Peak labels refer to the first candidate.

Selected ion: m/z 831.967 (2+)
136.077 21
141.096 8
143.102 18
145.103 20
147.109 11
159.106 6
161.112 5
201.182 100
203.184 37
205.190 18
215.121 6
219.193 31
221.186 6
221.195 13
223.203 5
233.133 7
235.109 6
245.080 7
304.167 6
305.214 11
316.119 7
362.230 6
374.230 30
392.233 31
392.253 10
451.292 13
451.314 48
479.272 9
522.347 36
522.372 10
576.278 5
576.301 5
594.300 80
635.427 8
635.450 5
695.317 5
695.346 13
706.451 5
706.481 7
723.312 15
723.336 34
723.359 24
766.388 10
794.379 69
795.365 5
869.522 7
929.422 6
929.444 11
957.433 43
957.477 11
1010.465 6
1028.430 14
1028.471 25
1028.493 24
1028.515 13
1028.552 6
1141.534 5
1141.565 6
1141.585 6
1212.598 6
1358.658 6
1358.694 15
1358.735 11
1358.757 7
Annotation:
451.314,y1 +K[iTRAQ8plex]
522.347,y2 +A
635.450,y3 +I
706.481,y4 +A
869.522,y5 +Y
479.272,b2 +[iTRAQ8plex]-SS
594.300,b3 +D
723.336,b4 +E
794.379,b5 +A
957.433,b6 +Y
1028.493,b7 +A
1141.565,b8 +I
1212.598,b9 +A
576.301,b3-H2O
1010.465,b7-H2O
695.346,a4
766.388,a5
929.444,a6
136.077,imm Y
Proposed peptide: [iTRAQ8plex]-SSDEAYAIAK[iTRAQ8plex] (secure)
Mods: an iTRAQ 8-plex tag on the N-terminus and an iTRAQ 8-plex tag on K10
Matched intensity: 41%
Cleavages seen: 8 of 9
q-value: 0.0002
Order not shown by the fragments: S1-S2

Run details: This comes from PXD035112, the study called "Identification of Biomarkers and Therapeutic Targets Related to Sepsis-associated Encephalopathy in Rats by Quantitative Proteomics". The sample was prepared from Rattus norvegicus. Protein cleavage by trypsin. The instrument was TripleTOF 5600.